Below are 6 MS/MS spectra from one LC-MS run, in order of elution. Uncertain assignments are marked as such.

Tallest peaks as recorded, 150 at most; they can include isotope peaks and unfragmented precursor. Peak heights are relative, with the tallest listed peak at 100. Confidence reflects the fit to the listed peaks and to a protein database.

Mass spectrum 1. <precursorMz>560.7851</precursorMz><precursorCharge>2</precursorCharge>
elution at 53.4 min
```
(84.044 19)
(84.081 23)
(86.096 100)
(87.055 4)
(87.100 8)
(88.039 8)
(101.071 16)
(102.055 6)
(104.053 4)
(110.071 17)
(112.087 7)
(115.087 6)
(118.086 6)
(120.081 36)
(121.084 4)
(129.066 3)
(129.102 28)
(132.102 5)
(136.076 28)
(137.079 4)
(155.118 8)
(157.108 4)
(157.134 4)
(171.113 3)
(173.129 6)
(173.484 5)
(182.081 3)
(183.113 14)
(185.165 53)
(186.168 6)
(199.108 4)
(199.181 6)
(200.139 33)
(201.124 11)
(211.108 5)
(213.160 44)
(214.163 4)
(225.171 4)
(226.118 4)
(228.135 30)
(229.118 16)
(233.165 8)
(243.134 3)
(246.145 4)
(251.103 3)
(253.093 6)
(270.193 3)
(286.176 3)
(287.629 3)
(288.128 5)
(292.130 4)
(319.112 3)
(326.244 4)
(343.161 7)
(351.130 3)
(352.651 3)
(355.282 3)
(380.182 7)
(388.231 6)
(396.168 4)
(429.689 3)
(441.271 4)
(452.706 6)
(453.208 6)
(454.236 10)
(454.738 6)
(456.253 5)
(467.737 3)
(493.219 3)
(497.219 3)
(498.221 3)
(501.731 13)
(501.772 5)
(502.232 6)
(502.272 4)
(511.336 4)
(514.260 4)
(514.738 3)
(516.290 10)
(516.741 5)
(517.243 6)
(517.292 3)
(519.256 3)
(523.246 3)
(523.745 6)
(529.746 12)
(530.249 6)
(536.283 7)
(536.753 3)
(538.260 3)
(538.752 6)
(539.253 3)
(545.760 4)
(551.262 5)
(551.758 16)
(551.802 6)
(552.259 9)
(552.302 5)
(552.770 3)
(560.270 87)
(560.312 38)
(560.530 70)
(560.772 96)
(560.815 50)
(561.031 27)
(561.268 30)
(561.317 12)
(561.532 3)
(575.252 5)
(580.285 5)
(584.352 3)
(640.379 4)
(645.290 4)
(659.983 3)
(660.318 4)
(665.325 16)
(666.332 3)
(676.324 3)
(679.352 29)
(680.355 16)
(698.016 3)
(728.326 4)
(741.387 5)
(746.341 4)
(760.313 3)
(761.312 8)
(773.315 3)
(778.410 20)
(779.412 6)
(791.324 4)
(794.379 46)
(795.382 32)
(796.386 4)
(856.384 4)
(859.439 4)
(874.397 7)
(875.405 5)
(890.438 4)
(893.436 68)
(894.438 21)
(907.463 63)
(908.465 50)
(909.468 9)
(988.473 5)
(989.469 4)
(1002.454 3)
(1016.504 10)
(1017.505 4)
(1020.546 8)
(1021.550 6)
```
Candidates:
- NLDIERPTY (prob. 0.95)
Explained peaks:
84.044: imm E-H2O
86.096: imm L/I
87.055: a1+
87.100: imm L/I M+1
88.039: imm D
102.055: imm E
112.087: imm R-NH3
136.076: imm Y
137.079: imm Y M+1
182.081: y1+
200.139: a2+
211.108: b2-NH3+
228.135: b2+
343.161: b3+
380.182: y3+
514.260: int(DIER)
519.256: y4-NH3+
536.283: y4+
665.325: y5+
666.332: y5+ M+1
741.387: b6+
778.410: y6+
779.412: y6+ M+1
893.436: y7+
894.438: y7+ M+1
Another precursor seems to contribute: VLIDYQRNV, 2+, precursor 560.31. Ions: y1+ 118.086, b2+ 213.160, b3+ 326.244, y3+ 388.231, b4+ 441.271, y4+ 516.290, y5+ 679.352, y6+ 794.379, y7+ 907.463, y8+ 1020.546

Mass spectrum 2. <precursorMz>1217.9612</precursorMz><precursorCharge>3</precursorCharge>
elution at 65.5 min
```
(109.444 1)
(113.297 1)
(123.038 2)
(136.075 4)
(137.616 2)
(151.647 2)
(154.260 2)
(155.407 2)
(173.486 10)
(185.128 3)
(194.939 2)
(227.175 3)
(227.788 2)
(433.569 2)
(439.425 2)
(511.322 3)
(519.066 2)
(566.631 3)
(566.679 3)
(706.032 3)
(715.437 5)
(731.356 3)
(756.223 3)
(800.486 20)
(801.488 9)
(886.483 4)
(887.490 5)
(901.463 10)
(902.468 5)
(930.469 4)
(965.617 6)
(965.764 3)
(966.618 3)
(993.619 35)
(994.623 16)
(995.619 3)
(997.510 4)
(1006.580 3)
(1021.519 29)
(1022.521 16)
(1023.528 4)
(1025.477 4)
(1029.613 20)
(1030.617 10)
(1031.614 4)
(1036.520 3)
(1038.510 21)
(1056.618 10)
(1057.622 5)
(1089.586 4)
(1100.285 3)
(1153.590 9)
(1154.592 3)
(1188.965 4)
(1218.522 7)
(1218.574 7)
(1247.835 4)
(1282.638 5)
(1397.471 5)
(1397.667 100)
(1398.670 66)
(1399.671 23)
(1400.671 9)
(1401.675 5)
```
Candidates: unknown

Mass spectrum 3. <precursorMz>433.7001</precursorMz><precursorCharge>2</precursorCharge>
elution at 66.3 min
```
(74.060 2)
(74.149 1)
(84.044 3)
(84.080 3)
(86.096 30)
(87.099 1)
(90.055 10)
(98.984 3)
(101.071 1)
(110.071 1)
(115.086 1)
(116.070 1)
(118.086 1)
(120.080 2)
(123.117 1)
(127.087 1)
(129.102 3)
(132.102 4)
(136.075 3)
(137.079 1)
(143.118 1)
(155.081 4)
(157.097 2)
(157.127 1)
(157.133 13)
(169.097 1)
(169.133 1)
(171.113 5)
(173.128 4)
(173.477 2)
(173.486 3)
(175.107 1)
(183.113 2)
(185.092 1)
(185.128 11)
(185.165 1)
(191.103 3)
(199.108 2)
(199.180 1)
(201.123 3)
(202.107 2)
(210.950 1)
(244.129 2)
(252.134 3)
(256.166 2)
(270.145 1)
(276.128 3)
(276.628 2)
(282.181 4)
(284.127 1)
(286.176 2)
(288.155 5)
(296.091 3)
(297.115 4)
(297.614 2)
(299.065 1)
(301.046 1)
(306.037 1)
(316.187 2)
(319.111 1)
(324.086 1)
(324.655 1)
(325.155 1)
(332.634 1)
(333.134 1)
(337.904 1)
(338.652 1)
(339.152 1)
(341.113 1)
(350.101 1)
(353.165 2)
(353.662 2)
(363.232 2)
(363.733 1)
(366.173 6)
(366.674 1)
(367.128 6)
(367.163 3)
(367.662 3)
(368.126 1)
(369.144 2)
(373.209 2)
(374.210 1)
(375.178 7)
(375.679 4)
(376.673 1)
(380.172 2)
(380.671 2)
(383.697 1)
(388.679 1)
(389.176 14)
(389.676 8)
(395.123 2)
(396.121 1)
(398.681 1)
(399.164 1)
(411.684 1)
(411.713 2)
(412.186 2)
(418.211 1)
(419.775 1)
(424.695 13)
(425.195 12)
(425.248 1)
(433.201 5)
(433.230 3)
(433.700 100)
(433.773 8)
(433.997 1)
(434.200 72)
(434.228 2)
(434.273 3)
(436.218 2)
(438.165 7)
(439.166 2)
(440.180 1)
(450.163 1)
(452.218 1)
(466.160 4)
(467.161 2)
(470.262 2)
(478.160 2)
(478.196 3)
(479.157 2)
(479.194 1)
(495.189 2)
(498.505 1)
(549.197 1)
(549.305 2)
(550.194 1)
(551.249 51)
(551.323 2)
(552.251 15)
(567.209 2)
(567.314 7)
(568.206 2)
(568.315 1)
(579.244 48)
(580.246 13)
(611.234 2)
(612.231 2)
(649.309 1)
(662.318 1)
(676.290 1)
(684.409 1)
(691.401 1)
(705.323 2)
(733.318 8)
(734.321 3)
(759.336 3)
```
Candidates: no reliable match

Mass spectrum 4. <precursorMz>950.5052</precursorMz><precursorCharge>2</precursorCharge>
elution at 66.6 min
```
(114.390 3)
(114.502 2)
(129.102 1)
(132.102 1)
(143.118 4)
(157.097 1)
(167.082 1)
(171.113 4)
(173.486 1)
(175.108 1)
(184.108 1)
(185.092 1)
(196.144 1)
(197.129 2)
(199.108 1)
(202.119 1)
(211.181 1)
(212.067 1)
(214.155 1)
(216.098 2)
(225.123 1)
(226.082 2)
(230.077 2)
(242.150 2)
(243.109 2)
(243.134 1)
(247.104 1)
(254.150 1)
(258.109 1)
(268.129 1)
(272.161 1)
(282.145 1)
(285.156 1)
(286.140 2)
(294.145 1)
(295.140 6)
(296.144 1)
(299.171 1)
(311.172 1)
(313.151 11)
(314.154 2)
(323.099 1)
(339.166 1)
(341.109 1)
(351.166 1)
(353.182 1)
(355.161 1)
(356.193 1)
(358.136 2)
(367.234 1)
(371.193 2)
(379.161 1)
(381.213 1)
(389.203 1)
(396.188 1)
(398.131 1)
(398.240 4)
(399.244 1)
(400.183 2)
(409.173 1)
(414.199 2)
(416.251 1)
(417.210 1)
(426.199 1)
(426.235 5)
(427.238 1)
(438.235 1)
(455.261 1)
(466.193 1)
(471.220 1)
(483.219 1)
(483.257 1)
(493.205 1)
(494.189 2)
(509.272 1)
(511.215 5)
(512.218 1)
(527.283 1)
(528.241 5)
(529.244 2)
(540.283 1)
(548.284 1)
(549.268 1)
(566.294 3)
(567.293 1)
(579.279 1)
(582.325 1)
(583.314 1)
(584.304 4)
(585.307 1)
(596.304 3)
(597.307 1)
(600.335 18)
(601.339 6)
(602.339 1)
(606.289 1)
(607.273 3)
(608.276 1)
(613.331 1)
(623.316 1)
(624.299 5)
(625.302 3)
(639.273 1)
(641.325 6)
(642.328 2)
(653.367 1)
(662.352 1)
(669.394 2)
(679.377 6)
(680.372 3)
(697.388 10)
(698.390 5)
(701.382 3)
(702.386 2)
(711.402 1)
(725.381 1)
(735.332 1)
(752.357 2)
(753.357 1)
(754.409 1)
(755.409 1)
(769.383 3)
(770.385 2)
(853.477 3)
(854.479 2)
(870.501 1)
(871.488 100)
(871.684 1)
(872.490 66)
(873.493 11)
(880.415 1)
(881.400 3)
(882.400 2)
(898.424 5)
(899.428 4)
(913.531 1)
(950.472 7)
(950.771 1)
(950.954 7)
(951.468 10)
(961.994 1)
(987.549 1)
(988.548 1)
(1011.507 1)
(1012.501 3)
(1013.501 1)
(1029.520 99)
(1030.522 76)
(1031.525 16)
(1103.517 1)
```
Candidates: no peptide assigned

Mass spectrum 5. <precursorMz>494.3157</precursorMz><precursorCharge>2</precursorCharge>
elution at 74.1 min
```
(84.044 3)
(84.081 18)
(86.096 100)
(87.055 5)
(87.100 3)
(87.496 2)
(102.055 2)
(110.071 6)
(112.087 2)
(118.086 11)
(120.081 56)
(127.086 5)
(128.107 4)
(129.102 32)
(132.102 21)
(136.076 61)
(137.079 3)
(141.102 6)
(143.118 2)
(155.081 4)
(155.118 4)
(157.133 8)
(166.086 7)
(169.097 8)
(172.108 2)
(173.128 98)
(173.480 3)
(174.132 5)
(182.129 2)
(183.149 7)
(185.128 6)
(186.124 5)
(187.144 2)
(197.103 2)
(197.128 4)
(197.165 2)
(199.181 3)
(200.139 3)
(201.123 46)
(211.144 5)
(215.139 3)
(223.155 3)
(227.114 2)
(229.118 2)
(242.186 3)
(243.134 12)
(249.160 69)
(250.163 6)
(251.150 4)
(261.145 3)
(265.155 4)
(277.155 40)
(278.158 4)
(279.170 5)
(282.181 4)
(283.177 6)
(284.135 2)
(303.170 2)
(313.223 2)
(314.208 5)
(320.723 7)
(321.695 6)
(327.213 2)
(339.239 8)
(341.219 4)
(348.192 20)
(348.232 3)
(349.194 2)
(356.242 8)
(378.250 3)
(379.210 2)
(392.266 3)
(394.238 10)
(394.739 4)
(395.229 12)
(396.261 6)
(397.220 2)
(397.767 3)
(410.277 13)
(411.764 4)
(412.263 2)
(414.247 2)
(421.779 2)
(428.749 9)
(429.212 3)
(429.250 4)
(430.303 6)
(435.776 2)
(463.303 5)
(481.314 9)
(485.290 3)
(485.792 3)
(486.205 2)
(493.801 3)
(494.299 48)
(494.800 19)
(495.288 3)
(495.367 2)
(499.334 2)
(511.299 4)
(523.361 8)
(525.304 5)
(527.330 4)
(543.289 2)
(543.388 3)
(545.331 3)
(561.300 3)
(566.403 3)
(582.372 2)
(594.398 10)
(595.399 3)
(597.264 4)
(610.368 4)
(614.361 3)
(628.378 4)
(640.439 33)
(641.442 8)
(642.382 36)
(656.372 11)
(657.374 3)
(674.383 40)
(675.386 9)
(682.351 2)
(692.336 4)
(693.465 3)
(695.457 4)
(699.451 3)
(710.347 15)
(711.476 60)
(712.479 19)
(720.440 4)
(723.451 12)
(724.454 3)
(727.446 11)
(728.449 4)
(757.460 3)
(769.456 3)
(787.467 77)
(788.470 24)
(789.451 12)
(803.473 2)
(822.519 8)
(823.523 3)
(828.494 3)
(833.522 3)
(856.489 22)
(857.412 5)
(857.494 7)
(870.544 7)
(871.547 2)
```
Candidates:
- YIAPLKALV (prob. 0.95)
Explained peaks:
84.081: imm K-NH3
86.096: imm L/I
87.100: imm L/I M+1
118.086: y1+
136.076: imm Y
137.079: imm Y M+1
249.160: a2+
250.163: a2+ M+1
277.155: b2+
278.158: b2+ M+1
282.181: int(IAP)
313.223: int(LKA)
320.723: y6++
339.239: int(PLK)
348.192: b3+
349.194: b3+ M+1
356.242: y7++
410.277: int(APLK)
430.303: y4+
435.776: b8++
523.361: int(PLKAL)
543.388: y5+
640.439: y6+
641.442: y6+ M+1
711.476: y7+
712.479: y7+ M+1
757.460: b7+
870.544: b8+
871.547: b8+ M+1

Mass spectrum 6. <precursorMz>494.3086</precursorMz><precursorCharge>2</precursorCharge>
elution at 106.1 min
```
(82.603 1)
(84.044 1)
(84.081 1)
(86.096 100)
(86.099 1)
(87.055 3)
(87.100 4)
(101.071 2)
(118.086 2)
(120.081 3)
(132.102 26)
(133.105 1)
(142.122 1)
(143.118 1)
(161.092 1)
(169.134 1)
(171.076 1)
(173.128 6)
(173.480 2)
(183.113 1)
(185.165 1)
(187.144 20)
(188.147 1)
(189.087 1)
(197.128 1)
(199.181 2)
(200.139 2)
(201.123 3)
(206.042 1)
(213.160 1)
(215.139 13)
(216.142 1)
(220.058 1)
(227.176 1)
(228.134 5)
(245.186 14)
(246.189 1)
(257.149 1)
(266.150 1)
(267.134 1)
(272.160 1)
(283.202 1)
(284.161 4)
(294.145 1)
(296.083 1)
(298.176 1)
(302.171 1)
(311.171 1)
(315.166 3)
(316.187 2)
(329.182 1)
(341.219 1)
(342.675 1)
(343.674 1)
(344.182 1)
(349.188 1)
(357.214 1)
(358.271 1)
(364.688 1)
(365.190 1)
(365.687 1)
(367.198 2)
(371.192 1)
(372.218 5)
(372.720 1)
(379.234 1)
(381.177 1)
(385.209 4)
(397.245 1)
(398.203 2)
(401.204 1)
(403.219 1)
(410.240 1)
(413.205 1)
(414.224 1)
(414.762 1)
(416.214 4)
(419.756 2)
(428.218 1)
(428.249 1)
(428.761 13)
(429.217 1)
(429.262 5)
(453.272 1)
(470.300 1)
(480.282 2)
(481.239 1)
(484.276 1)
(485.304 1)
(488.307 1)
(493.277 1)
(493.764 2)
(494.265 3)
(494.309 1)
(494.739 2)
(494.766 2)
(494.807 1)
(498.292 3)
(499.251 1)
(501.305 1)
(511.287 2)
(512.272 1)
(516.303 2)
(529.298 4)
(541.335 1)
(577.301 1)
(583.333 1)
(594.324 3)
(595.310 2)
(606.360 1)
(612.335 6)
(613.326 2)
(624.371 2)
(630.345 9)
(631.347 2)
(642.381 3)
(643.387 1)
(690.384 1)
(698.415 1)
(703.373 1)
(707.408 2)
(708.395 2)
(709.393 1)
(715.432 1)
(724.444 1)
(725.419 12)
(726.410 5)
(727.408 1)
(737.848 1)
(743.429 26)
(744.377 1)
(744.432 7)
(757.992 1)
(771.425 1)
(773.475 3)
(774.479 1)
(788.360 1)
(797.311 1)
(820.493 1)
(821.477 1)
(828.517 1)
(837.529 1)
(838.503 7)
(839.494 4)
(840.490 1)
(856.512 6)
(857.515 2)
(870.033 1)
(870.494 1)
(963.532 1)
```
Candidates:
- TLGGVTLTLL (prob. 0.95)
Explained peaks:
86.096: imm L/I
87.100: imm L/I M+1
132.102: y1+
133.105: y1+ M+1
173.128: int(VT-CO)
183.113: int(VT-H2O)
187.144: a2+
188.147: a2+ M+1
197.128: b2-H2O+
201.123: int(VT)
215.139: b2+
216.142: b2+ M+1
227.176: y2-H2O+
228.134: int(LGG)
245.186: y2+
246.189: y2+ M+1
272.160: b3+
298.176: int(TLT-H2O)
311.171: b4-H2O+
315.166: int(GGVT)
316.187: int(TLT)
329.182: b4+
410.240: b5-H2O+
428.249: b5+
485.304: precursor-H2O++
494.309: precursor++
494.807: precursor++ M+1
501.305: a6+
511.287: b6-H2O+
529.298: b6+
624.371: b7-H2O+
642.381: b7+
643.387: b7+ M+1
715.432: a8+
725.419: b8-H2O+
743.429: b8+
744.432: b8+ M+1
773.475: y8+
774.479: y8+ M+1
828.517: a9+
838.503: b9-H2O+
856.512: b9+
857.515: b9+ M+1

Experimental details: Origin (species): Homo sapiens. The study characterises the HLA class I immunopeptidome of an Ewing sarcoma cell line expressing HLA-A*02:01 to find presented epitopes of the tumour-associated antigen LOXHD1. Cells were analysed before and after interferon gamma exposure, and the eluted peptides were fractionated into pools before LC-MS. Sample preparation did not include digestion with a protease. Measured on Orbitrap Fusion (HCD).